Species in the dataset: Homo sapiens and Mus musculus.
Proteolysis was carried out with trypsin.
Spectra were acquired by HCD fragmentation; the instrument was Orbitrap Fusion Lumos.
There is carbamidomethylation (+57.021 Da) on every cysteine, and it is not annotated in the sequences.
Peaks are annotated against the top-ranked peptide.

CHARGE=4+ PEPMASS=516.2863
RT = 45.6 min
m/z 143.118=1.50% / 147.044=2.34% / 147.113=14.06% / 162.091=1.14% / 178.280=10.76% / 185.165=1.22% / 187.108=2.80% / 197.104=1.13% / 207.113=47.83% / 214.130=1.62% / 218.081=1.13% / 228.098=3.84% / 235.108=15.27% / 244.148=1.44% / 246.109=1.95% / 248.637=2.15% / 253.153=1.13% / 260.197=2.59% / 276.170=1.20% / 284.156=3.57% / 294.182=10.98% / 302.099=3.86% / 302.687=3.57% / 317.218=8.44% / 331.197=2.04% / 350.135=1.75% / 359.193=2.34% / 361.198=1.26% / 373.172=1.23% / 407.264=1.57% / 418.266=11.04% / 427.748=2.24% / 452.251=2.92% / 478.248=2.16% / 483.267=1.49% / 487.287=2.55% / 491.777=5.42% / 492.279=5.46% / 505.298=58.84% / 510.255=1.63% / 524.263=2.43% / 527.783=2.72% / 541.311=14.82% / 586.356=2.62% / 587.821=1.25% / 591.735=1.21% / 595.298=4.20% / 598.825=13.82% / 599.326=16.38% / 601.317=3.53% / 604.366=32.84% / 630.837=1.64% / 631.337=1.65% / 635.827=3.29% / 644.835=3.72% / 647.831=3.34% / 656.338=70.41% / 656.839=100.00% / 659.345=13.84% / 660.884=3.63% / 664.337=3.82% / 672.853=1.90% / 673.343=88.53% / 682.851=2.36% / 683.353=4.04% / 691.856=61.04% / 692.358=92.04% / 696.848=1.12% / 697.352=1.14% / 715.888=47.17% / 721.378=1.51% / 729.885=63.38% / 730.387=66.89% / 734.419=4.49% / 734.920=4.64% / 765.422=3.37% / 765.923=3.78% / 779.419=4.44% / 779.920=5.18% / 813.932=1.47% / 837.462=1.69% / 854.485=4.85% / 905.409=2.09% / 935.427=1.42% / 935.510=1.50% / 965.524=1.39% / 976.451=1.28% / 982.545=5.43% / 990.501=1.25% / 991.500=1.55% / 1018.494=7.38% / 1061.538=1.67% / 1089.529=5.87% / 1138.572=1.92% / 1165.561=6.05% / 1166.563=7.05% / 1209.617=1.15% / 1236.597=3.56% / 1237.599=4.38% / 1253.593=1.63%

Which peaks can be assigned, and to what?
| m/z | ion |
|---|---|
| 147.113 | y1 |
| 260.197 | y2 |
| 317.218 | y3 |
| 418.266 | y4 |
| 505.298 | y5 |
| 253.153 | y5(2+) |
| 604.366 | y6 |
| 302.687 | y6(2+) |
| 660.884 | y13(2+) |
| 734.419 | y14(2+) |
| 214.130 | b2 |
| 361.198 | b3 |
| 524.263 | b4 |
| 595.298 | b5 |
| 478.248 | b8(2+) |
| 527.783 | b9(2+) |
| 601.317 | b10(2+) |
| 644.835 | b11(2+) |
| 673.343 | b12(2+) |
| 729.885 | b13(2+) |
| 779.419 | b14(2+) |
| 487.287 | y5-18 |
| 244.148 | y5-18(2+) |
| 586.356 | y6-18 |
| 197.104 | b2-17 |
| 635.827 | b11-18(2+) |
| 664.337 | b12-18(2+) |
| 721.378 | b13-17(2+) |
| 813.932 | b15-18(2+) |
| 228.098 | internal STG-18 |
| 246.109 | internal STG |
| 359.193 | internal STGL |
| 730.387 | b13(2+)+i |
| 734.920 | y14(2+)+i |
| 779.920 | b14(2+)+i |

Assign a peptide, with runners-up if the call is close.
GRFYAFGRVFSGLVSTGLK 0.99

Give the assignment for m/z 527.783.
Identity of m/z 527.783: b9(2+) - the first 9 residues (GRFYAFGRV), charge 2+.